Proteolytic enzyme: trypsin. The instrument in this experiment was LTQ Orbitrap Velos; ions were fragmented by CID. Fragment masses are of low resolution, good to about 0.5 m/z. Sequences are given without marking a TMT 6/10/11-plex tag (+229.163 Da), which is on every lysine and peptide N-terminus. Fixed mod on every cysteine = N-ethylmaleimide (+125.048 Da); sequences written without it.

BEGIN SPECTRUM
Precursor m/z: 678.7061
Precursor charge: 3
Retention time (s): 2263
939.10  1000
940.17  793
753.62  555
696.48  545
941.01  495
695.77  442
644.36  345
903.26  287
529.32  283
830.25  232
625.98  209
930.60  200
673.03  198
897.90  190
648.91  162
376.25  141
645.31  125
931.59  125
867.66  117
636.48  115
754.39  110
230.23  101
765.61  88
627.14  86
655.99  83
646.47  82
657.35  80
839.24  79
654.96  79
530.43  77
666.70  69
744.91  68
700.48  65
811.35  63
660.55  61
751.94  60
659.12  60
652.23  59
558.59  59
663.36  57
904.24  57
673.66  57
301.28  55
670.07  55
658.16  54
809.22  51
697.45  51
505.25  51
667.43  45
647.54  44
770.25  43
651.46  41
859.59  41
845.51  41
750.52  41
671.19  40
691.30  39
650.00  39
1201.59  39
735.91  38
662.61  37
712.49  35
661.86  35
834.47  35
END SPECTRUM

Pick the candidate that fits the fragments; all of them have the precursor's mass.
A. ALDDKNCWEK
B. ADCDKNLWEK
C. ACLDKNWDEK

ALDDKNCWEK, option A. b and y ion matches: 13 for A, 10 for B and 9 for C.

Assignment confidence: high, 99%
Assignments: b1 = 301.28, y1 = 376.25, y2 = 505.25, b3 = 529.32, b3 M+1 = 530.43, b6^2 = 558.59, b4 = 644.36, b4 M+1 = 645.31, y3 = 691.30, y6^2 = 695.77, y7^2 = 753.62, b8^2 = 765.61, b9^2 = 830.25, y9^2 = 867.66